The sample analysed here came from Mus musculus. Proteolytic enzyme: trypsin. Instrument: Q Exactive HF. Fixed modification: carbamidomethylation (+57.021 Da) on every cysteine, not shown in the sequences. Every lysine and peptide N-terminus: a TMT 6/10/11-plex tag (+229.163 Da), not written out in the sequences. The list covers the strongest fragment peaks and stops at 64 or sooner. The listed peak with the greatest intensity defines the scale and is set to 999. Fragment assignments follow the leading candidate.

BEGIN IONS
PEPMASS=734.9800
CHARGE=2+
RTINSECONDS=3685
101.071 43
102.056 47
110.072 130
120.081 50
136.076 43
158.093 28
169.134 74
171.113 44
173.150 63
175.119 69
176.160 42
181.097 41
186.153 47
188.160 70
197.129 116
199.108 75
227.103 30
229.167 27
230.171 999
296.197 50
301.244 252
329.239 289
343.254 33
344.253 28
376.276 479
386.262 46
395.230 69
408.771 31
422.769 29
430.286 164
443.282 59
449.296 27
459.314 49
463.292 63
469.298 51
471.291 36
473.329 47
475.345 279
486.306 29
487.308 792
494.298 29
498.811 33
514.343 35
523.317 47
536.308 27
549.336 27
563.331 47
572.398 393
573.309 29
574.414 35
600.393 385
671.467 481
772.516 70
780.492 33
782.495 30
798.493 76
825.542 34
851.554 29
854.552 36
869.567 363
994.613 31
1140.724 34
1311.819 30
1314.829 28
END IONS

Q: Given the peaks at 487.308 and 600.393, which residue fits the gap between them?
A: Spacing 113.085 -> leucine or isoleucine (L/I), residue mass 113.084.

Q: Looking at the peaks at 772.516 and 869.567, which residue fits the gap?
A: Measured gap 97.051 versus residue mass 97.053: a match to proline (P).

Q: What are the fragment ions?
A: 230.171: cleaved tag, 487.308: b3, 671.467: y4, 376.276: y1, 572.398: a4, 600.393: b4, 869.567: y6, 329.239: b1, 475.345: y2, 301.244: a1, 430.286: b2, 197.129: internal-PV, 798.493: b6, 199.108: internal-PT, 169.134: internal-PV-CO, 772.516: y5, 395.230: internal-PTPV, 469.298: b3-H2O, 296.197: internal-PVV, 459.314: a3, 171.113: internal-GI, 181.097: internal-PT-H2O, 574.414: y3, 1140.724: y9, 994.613: b8, 494.298: internal-PTPVV, 851.554: y6-H2O

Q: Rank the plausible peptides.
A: VTGIPTPVVK (confidence 99%)

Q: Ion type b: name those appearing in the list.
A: b1, b2, b3, b4, b6 and b8.

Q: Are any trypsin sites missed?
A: None were missed.

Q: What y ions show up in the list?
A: y1, y2, y3, y4, y5, y6 and y9.